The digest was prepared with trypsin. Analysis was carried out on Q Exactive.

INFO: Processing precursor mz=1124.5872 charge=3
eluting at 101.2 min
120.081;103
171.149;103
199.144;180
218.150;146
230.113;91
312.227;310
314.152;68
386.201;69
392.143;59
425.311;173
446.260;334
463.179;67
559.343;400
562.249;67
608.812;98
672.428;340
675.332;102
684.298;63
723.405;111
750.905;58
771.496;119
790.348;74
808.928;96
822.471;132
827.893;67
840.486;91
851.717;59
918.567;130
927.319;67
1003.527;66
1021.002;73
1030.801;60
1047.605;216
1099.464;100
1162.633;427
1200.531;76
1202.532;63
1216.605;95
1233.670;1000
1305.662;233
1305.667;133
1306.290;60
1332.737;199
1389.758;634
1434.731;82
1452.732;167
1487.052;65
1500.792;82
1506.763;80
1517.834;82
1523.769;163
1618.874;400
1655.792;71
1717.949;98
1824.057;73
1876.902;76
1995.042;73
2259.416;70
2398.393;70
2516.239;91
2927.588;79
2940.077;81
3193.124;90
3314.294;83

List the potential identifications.
#1 VVLIGDGSVGSSYAFAMVTQGVADEFVIIDIAK (confidence 99%)

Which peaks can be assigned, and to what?
120.081: imm(F) | 171.149: a2 | 199.144: b2 | 218.150: y2 | 230.113: int(TQ) | 312.227: b3 | 386.201: int(VTQG) | 392.143: int(DEF) | 425.311: b4 | 446.260: y4 | 463.179: int(ADEF) | 559.343: y5 | 672.428: y6 | 723.405: b8-H2O | 750.905: y14-NH3 2+ | 771.496: y7 | 822.471: b9-H2O | 840.486: b9 | 918.567: y8 | 1047.605: y9 | 1162.633: y10 | 1233.670: y11 | 1305.667: b14 | 1332.737: y12 | 1389.758: y13 | 1434.731: b15-H2O | 1452.732: b15 | 1500.792: y14-NH3 | 1523.769: b16 | 1618.874: y15